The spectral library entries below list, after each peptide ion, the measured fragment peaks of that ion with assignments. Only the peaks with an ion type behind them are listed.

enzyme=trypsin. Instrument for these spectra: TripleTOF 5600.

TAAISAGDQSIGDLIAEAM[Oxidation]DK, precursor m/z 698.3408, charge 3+
[244.127, 544] b3,
[262.145, 150] y2,
[286.137, 119] int(IGD),
[331.119, 150] int(DQS),
[357.211, 322] b4,
[409.168, 207] y3,
[413.233, 129] int(DLIA),
[444.244, 193] b5,
[480.209, 454] y4,
[497.272, 151] b6-18,
[515.281, 131] b6,
[545.256, 156] y5-64,
[609.259, 571] y5,
[680.294, 1000] y6,
[687.331, 156] b8,
[692.344, 108] precursor-18^3,
[729.388, 265] y7-64,
[793.370, 606] y7,
[868.899, 129] y17^2,
[884.429, 333] b10-18,
[902.410, 257] b10,
[1015.528, 269] b11,
[1021.499, 151] y9,
[1078.510, 697] y10,
[1187.558, 651] b13,
[1300.647, 236] b14,
[1484.763, 142] b16,
[1684.833, 113] b18
Certainty: high, 99%

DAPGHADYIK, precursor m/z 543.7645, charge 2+
[110.070, 202] imm. H,
[129.103, 102] y1-18,
[130.085, 86] y1-17,
[136.075, 96] imm. Y,
[147.112, 109] y1,
[155.079, 54] int(PG),
[159.077, 172] a2,
[187.072, 77] b2,
[195.088, 54] int(GH),
[209.101, 77] int(HA),
[260.196, 87] y2,
[266.123, 62] b3-18,
[292.143, 109] int(PGH),
[324.129, 124] int(HAD),
[373.691, 85] y6^2,
[381.151, 93] int(GHAD),
[423.261, 133] y3,
[460.203, 82] b5-18,
[478.202, 296] b5,
[486.258, 107] y9^2,
[487.194, 69] int(HADY),
[538.290, 54] y4,
[549.235, 63] b6,
[609.329, 179] y5,
[641.263, 156] int(PGHADY),
[664.252, 61] b7,
[746.400, 101] y6,
[803.407, 93] y7,
[827.331, 100] b8,
[882.450, 38] y8-18,
[900.459, 1000] y8,
[940.411, 77] b9
Certainty: high, 99%